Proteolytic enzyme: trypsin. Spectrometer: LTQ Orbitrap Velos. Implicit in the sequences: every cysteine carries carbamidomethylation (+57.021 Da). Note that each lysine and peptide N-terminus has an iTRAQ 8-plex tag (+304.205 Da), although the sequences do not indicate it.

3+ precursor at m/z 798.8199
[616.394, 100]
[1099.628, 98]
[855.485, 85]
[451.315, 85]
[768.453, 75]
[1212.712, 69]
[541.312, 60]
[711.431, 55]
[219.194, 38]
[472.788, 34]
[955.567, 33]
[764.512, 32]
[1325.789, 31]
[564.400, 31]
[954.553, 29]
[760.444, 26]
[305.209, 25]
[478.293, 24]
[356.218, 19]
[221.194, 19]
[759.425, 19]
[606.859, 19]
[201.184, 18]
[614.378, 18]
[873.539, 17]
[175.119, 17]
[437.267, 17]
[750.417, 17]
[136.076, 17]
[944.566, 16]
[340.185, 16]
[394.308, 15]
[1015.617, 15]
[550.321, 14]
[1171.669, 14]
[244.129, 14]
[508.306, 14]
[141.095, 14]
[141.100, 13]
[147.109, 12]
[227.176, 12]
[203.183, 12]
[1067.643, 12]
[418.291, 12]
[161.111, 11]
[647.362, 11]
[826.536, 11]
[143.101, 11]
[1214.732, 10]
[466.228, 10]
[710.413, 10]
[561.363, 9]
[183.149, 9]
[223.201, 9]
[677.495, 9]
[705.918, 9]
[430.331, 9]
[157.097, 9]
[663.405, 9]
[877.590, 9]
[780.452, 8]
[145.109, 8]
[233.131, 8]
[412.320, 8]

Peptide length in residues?
It has 17 residues.

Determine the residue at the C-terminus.
Lysine [K].

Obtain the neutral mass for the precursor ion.
First m/z − 1.00728, then × 3: 2393.438 Da.

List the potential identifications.
* NVELLAASSLNTLSILK (prob. 99%)

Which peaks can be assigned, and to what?
  451.315 y1
  564.400 y2
  764.512 y4
  877.590 y5
  647.362 b3
  760.444 b4
  873.539 b5
  944.566 b6
  1015.617 b7
  1171.669 b9-H2O
  305.209 whole tag

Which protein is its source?
Large ribosomal subunit protein uL4c (rpl4, A0T0H9), residues 179 to 195.

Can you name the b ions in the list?
b3, b4, b5, b6 and b7.

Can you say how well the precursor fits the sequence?
m/z (calc) = 798.8191; error = +1.0 ppm.